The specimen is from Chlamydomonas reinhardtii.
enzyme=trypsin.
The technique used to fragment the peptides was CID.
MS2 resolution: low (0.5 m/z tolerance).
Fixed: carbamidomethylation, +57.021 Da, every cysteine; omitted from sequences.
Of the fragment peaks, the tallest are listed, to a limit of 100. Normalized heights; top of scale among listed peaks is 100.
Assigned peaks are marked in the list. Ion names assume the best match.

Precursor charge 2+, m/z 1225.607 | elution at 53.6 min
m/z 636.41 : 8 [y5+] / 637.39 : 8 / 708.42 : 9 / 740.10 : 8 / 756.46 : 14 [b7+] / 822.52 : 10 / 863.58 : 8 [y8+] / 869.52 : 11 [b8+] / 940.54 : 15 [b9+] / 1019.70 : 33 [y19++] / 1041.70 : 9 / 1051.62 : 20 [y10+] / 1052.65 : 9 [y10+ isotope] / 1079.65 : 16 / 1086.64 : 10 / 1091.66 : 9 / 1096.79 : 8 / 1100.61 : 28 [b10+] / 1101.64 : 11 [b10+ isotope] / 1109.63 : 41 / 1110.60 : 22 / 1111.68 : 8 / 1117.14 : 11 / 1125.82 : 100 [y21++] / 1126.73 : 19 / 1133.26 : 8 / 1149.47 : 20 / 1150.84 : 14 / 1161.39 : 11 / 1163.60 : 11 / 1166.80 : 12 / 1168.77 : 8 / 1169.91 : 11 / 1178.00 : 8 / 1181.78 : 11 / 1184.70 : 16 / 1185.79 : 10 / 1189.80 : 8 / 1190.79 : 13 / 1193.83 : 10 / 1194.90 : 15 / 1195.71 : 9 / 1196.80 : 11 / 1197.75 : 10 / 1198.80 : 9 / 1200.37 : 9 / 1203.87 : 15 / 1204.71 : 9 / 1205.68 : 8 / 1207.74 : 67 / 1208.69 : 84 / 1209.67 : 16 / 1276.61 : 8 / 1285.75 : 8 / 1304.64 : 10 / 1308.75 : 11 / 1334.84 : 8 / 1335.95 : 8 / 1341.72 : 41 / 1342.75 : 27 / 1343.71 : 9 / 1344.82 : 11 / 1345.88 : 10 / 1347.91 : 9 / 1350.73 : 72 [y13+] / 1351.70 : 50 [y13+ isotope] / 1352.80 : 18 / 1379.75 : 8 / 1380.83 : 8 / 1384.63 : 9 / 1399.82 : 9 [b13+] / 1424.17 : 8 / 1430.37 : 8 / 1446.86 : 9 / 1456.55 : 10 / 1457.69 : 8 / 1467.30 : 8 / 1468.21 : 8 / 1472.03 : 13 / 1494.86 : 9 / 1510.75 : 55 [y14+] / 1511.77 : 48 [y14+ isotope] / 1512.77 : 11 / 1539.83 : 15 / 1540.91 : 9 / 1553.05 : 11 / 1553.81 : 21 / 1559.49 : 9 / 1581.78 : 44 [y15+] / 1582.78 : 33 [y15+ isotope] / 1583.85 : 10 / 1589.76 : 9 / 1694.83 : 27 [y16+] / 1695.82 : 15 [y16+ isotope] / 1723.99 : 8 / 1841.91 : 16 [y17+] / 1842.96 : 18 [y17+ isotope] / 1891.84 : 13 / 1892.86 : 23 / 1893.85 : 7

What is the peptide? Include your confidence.
1. ISPDPVFLACPSDSTGGIYAINR - firm, 99%

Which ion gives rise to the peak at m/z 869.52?
m/z 869.52: b8+, the first 8 residues (ISPDPVFL), charge 1+.

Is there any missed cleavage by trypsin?
Zero missed sites.

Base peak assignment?
Ion y21++ is the peak at m/z 1125.82: the last 21 residues (PDPVFLACPSDSTGGIYAINR), charge 2+.

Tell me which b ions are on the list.
b7, b8, b9, b10 and b13.